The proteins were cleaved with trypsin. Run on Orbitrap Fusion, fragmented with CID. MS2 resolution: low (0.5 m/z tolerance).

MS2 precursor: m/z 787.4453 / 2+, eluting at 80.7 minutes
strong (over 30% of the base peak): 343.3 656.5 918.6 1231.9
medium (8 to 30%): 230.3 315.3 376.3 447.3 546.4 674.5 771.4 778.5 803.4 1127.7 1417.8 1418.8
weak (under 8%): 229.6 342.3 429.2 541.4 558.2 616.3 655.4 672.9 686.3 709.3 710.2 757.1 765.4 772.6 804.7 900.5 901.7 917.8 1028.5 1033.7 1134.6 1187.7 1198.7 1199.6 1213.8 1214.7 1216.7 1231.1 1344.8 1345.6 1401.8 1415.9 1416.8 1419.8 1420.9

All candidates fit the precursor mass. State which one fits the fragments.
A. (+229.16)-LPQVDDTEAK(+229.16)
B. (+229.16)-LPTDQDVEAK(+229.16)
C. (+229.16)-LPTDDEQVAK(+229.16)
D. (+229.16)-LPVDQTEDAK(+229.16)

C, which is (+229.16)-LPTDDEQVAK(+229.16).

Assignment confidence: 99%
Assigned peaks: {"315.3": "a1", "343.3": "b1", "376.3": "y1", "447.3": "y2", "541.4": "b3", "546.4": "y3", "616.3": "y9²⁺", "656.5": "b4", "674.5": "y4", "771.4": "b5", "772.6": "b5+i", "778.5": "p-H2O²⁺", "803.4": "y5", "900.5": "b6", "901.7": "b6+i", "918.6": "y6", "1028.5": "b7", "1033.7": "y7", "1127.7": "b8", "1134.6": "y8", "1198.7": "b9", "1199.6": "b9+i", "1213.8": "y9-H2O", "1231.9": "y9"}